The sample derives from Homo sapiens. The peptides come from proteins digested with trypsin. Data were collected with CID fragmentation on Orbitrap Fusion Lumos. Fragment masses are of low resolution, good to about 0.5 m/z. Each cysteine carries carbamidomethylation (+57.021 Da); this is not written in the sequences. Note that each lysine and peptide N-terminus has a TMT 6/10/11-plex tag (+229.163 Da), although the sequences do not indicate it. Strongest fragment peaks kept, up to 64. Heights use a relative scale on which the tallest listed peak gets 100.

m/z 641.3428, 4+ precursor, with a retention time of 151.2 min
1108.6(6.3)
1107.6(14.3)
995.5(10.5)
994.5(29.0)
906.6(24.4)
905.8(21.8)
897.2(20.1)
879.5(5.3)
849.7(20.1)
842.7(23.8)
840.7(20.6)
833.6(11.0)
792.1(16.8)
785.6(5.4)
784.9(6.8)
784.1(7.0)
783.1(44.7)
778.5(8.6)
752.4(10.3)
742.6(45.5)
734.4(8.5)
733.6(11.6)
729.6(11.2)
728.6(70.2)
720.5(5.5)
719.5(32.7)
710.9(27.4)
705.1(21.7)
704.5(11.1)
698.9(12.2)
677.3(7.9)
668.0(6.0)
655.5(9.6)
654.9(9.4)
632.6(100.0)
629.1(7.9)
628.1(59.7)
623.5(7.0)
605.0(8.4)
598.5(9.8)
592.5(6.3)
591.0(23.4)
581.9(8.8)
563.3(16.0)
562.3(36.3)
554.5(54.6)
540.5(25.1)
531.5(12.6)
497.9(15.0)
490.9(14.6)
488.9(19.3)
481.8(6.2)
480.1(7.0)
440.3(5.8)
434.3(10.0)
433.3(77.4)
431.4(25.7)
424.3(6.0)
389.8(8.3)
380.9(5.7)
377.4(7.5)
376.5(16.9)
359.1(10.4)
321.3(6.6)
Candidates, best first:
1. YGINTTDIFQTVDLW(kyn)EGK (fairly high)
Molecular formula: C111[13C]8H182N24[15N]2O36
Precursor mass error: +0.1 ppm
Share of listed intensity explained: 60%
Bond coverage: 13 of 17
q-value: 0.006
Ions assigned: 433.3 = y2 | 728.6 = y10^2+ | 628.1 = b9^2+ | 554.5 = b8^2+ | 742.6 = b11^2+ | 783.1 = b12-H2O^2+ | 562.3 = y3 | 719.5 = y10-H2O^2+ | 994.5 = b7 | 540.5 = y7^2+ | 842.7 = y12^2+ | 591.0 = y8^2+ | 840.7 = b13-H2O^2+ | 897.2 = b14-H2O^2+ | 849.7 = b13^2+ | 792.1 = b12^2+ | 490.9 = y6^2+ | 1107.6 = b8 | 733.6 = b11-H2O^2+ | 833.6 = y12-H2O^2+ | 995.5 = b7 M+1 | 752.4 = y4 | 434.3 = y2 M+1 | 654.9 = y9^2+ | 778.5 = b5 | 677.3 = b4 | 1108.6 = b8 M+1 | 440.3 = b6^2+ | 879.5 = b6